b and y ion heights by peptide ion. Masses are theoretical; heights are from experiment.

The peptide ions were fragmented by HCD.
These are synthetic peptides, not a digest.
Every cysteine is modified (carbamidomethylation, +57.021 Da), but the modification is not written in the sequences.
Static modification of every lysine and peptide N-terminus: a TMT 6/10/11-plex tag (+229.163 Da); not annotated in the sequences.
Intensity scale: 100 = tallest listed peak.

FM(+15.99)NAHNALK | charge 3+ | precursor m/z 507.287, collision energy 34
337.724 1 "y_4²⁺"
376.276 77 "y_1"
377.239 3 "b_1"
406.253 32 "y_5²⁺"
423.710 43 "b_5²⁺"
441.772 4 "y_6²⁺"
480.732 79 "b_6²⁺"
489.360 88 "y_2"
498.793 1 "y_7²⁺"
516.250 33 "b_7²⁺"
524.274 8 "b_2"
560.397 86 "y_3"
572.311 1 "y_8²⁺"
572.792 5 "b_8²⁺"
638.317 31 "b_3"
674.440 100 "y_4"
709.354 47 "b_4"
811.499 8 "y_5"
846.413 3 "b_5"

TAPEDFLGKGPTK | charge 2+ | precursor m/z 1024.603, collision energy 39
331.218 99 "b_1"
376.276 48 "y_1"
402.255 100 "b_2"
477.323 4 "y_2"
523.342 9 "y_6²⁺"
574.376 36 "y_3"
579.884 7 "y_7²⁺"
628.350 16 "b_4"
631.398 80 "y_4"
653.418 29 "y_8²⁺"
709.408 7 "b_9²⁺"
710.932 7 "y_9²⁺"
737.919 5 "b_10²⁺"
743.377 86 "b_5"
823.980 27 "y_11²⁺"
859.498 12 "y_12²⁺"
890.446 18 "b_6"
988.656 15 "y_5"
1003.530 12 "b_7"
1045.677 43 "y_6"
1060.551 6 "b_8"
1158.761 8 "y_7"
1305.829 23 "y_8"
1417.809 7 "b_9"
1420.856 4 "y_9"
1646.952 10 "y_11"

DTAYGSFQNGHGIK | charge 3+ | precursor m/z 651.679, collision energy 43
342.224 12 "y_4²⁺"
345.197 23 "b_1"
376.276 76 "y_1"
446.245 25 "b_2"
489.360 21 "y_2"
517.282 67 "b_3"
546.381 100 "y_3"
680.345 28 "b_4"
683.440 12 "y_4"
737.367 39 "b_5"
740.462 10 "y_5"
824.399 40 "b_6"
854.505 7 "y_6"
971.467 10 "b_7"
1099.526 5 "b_8"
1213.569 4 "b_9"
1270.590 5 "b_10"

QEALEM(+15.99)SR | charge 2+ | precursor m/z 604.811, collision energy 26
175.119 27 "y_1"
358.229 46 "b_1"
409.186 51 "y_3"
487.271 73 "b_2"
558.308 32 "b_3"
671.393 41 "b_4"
722.350 51 "y_6"
800.435 100 "b_5"
851.393 46 "y_7"
947.471 30 "b_6"
1034.503 14 "b_7"

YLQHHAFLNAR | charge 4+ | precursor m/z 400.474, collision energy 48
175.119 65 "y_1"
246.156 31 "y_2"
360.199 40 "y_3"
386.221 2 "b_4²⁺"
393.234 100 "b_1"
454.751 2 "b_5²⁺"
473.283 13 "y_4"
490.269 1 "b_6²⁺"
506.318 66 "b_2"
620.352 2 "y_5"
634.376 89 "b_3"
691.389 2 "y_6"
771.435 27 "b_4"

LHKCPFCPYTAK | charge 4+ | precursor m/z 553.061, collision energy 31
224.160 1 "y_2²⁺"
240.660 2 "b_2²⁺"
274.684 3 "y_3²⁺"
333.205 27 "b_4³⁺"
343.254 4 "b_1"
365.556 6 "b_5³⁺"
376.276 34 "y_1"
404.742 15 "y_5²⁺"
414.579 26 "b_6³⁺"
419.289 13 "b_3²⁺"
447.313 61 "y_2"
467.923 45 "b_7³⁺"
480.313 3 "b_2"
484.757 5 "y_6²⁺"
499.305 51 "b_4²⁺"
547.831 4 "b_5²⁺"
548.361 100 "y_3"
554.628 2 "b_9³⁺"
588.311 3 "b_10³⁺"
621.365 59 "b_6²⁺"
701.380 71 "b_7²⁺"
711.424 20 "y_4"
749.907 3 "b_8²⁺"
808.477 57 "y_5"
831.438 8 "b_9²⁺"
968.507 6 "y_6"

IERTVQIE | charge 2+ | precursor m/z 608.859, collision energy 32
148.060 19 "y_1"
261.145 27 "y_2"
343.254 15 "b_1"
365.226 13 "b_4²⁺"
389.203 7 "y_3"
414.761 8 "b_5²⁺"
472.297 13 "b_2"
478.790 100 "b_6²⁺"
535.332 79 "b_7²⁺"
628.398 5 "b_3"
745.420 11 "y_6"
828.514 6 "b_5"
874.463 16 "y_7"
956.573 17 "b_6"

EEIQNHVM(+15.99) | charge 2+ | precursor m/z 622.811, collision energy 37
166.053 11 "y_1"
265.122 10 "y_2"
359.213 6 "b_1"
402.181 5 "y_3"
488.255 29 "b_2"
490.754 28 "b_6²⁺"
516.224 2 "y_4"
540.288 5 "b_7²⁺"
601.339 30 "b_3"
729.398 55 "b_4"
843.441 100 "b_5"
980.500 5 "b_6"

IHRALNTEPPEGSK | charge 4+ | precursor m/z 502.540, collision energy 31
232.158 4 "y_2²⁺"
343.254 2 "b_1"
345.880 1 "b_7³⁺"
373.716 8 "y_5²⁺"
376.276 15 "y_1"
388.894 6 "b_8³⁺"
410.771 1 "b_5²⁺"
421.245 3 "b_9³⁺"
422.242 26 "y_6²⁺"
463.308 8 "y_2"
467.793 6 "b_6²⁺"
480.313 1 "b_2"
518.317 12 "b_7²⁺"
520.329 35 "y_3"
582.838 100 "b_8²⁺"
631.364 32 "b_9²⁺"
649.372 12 "y_4"
744.412 6 "b_11²⁺"
746.425 12 "y_5"
772.923 2 "b_12²⁺"
843.477 1 "y_6"
1164.669 1 "b_8"

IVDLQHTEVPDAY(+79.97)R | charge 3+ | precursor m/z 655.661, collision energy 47
175.119 29 "y_1"
343.254 27 "b_1"
418.149 3 "y_2"
442.323 13 "b_2"
468.279 2 "b_6²⁺"
489.186 32 "y_3"
557.350 100 "b_3"
604.213 5 "y_4"
670.434 22 "b_4"
701.265 21 "y_5"
798.492 20 "b_5"
800.334 4 "y_6"
929.376 2 "y_7"
1030.424 3 "y_8"

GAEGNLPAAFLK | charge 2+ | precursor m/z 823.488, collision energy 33
287.192 12 "b_1"
358.229 18 "b_2"
376.276 69 "y_1"
438.281 2 "y_6²⁺"
487.271 35 "b_3"
489.360 32 "y_2"
544.293 12 "b_4"
636.428 27 "y_3"
658.336 68 "b_5"
707.465 19 "y_4"
771.420 93 "b_6"
778.502 7 "y_5"
868.473 4 "b_7"
875.555 100 "y_6"
939.510 12 "b_8"
988.639 9 "y_7"
1010.547 14 "b_9"
1102.682 4 "y_8"
1157.615 13 "b_10"
1159.704 11 "y_9"
1270.699 9 "b_11"
1288.746 5 "y_10"
1359.783 2 "y_11"

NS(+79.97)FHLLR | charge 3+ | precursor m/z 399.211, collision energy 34
175.119 42 "y_1"
269.677 29 "y_4²⁺"
288.203 39 "y_2"
344.213 22 "b_1"
401.287 100 "y_3"
538.346 31 "y_4"
685.414 2 "y_5"

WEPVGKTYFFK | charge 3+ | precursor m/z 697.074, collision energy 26
376.276 8 "y_1"
416.250 15 "b_1"
523.344 7 "y_2"
545.292 48 "b_2"
578.350 15 "b_6²⁺"
628.874 19 "b_7²⁺"
646.394 5 "y_6²⁺"
670.413 11 "y_3"
674.905 15 "y_7²⁺"
710.405 23 "b_8²⁺"
741.413 7 "b_4"
772.966 100 "y_9²⁺"
783.940 15 "b_9²⁺"
833.476 9 "y_4"
837.487 34 "y_10²⁺"
857.474 8 "b_10²⁺"
934.524 8 "y_5"